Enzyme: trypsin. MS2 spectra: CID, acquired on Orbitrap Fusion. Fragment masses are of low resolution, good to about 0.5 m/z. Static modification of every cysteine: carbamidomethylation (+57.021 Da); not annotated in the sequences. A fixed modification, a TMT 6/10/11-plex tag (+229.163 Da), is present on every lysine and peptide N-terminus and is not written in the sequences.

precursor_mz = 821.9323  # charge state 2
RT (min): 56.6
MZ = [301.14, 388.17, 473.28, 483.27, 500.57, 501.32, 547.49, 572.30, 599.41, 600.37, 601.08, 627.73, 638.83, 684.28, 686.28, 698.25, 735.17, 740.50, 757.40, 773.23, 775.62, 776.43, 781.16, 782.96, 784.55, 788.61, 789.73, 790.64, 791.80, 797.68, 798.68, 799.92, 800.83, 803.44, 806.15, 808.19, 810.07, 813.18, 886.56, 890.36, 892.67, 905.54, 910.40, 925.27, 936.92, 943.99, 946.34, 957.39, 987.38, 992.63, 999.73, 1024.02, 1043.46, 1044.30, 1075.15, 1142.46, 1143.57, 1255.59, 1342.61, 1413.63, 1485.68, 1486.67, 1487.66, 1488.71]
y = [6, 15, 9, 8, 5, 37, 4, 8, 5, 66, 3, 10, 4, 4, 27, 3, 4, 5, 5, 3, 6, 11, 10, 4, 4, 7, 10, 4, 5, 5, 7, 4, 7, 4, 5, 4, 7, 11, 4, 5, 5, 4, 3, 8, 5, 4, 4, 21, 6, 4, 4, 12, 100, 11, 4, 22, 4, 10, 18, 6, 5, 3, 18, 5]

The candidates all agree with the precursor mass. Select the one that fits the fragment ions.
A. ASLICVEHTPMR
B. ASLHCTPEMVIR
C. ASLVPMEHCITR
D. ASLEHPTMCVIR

Best fit: C

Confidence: 99%
Fragment matches: 1043.46 y8, 600.37 b4, 501.32 b3, 686.28 y5, 1142.46 y9, 957.39 b7, 1342.61 y11, 388.17 b2, 1044.30 y8 isotope, 813.18 precursor-H2O++, 1255.59 y10, 627.73 b9++, 473.28 a3, 572.30 a4, 483.27 b3-H2O, 301.14 b1, 1143.57 y9 isotope, 946.34 y7